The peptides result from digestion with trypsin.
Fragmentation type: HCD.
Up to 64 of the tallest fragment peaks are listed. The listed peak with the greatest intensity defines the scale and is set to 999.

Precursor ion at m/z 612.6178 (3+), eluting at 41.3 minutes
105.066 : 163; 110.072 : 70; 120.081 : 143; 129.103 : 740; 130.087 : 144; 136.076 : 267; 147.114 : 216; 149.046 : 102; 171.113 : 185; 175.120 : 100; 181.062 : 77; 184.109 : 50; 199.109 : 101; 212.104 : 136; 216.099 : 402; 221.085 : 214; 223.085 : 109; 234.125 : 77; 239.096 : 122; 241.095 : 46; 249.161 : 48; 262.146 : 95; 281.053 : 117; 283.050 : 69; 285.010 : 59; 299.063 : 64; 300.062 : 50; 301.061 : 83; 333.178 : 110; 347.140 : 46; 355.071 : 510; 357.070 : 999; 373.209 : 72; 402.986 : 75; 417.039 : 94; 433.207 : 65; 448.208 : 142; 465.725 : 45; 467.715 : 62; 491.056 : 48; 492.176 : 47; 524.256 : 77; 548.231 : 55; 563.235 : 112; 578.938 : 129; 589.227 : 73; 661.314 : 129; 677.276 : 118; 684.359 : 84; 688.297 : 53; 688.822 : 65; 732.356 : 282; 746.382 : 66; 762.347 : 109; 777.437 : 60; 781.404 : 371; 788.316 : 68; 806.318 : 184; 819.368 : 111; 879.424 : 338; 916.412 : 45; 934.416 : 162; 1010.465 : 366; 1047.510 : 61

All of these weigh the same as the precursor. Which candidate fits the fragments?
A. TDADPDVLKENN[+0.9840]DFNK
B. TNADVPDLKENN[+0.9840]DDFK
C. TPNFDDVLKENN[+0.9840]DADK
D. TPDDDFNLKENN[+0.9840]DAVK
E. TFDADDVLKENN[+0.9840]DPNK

C = TPNFDDVLKENN[+0.9840]DADK. b and y ions matched: 1 for A, 2 for B, 14 for C, 4 for D and 1 for E.

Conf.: 95%
Fragment annotation: y1 +K 147.114, y2 +D 262.146, y3 +A 333.178, y4 +D 448.208, y5 +N[+0.9840] 563.235, y6 +N 677.276, y7 +E 806.318, y8 +K 934.416, y8^2 467.715, y9 +L 1047.510, y9^2 524.256, y12^2 +DDV 688.822, y13^2 +F 762.347, y14^2 +N 819.368, y15^3 +P 578.938, b2 +TP 199.109, y1-H2O 129.103, y1-NH3 130.087, y7-H2O 788.316, y8-H2O 916.412, a2 171.113, internal NFDD 492.176, internal PNFDD 589.227, internal PNFDDV 688.297, immonium F 120.081